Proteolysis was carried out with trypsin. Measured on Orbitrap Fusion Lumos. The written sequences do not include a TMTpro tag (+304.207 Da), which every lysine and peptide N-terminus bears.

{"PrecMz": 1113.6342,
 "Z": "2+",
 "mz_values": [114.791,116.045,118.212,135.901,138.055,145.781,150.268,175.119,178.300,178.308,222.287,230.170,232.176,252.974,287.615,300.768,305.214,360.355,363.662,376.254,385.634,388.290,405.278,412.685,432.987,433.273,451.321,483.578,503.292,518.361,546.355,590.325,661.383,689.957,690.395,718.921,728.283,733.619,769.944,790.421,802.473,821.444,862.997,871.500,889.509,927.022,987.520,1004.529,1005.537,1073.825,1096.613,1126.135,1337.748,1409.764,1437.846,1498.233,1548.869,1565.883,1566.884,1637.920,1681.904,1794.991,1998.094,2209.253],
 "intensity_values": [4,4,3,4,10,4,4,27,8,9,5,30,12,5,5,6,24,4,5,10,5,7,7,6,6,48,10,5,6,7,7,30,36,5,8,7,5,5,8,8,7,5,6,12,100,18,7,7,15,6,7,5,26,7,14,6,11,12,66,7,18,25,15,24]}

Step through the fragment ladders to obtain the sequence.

Precursor at m/z 1113.6342 and 2+, hence neutral mass 2225.254 Da.

In the y series, reading runs from the C-terminus and begins at water plus a proton (19.018):
y1 175.119: +156.101 = R
y(n) 503.292: +328.173 = residues not identified by this step
y(n) 590.325: +87.033 = S
y(n) 802.473: +212.148 = a gap that may be L/I + V (this step gives no order)
y(n) 889.509: +87.036 = S
y(n) 1004.529: +115.020 = D
y(n) 1565.883: +561.354 = a gap that may be E + K(+304.21) (this step gives no order)
Mass difference, last y ion to MH+: 660.38 = residues not identified by this step

b ions, from the N-terminus, starting at a proton (1.007):
b1 433.273: +432.266 = Q with the terminal +304.21
b2 546.355: +113.082 = L/I
b3 661.383: +115.028 = D
b4 790.421: +129.038 = E
b6 1337.748: +547.327 = a gap that may be D + K(+304.21) (this step gives no order)

b 790.421 plus y 1004.529 differs from the neutral mass plus two protons by 432.32 = K(+304.21)

The steps fix QLDEKDS{212.148}S{328.173}R, where a mass stands for residues that they leave open. I and L are not distinguished.

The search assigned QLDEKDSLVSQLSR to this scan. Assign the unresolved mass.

212.148 = LV (calculated 212.152)
328.173 = QLS (calculated 328.175)
Calculated mass 2225.251 Da; observed 2225.254 Da.

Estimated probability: 99%
Interpreted peaks: 175.119 -> y1+ | 305.214 -> tag ion | 405.278 -> a1+ | 433.273 -> b1+ | 503.292 -> y4+ | 518.361 -> a2+ | 546.355 -> b2+ | 590.325 -> y5+ | 661.383 -> b3+ | 718.921 -> y10++ | 790.421 -> b4+ | 802.473 -> y7+ | 871.500 -> y8-H2O+ | 889.509 -> y8+ | 987.520 -> y9-NH3+ | 1004.529 -> y9+ | 1337.748 -> b6+ | 1548.869 -> y11-NH3+ | 1565.883 -> y11+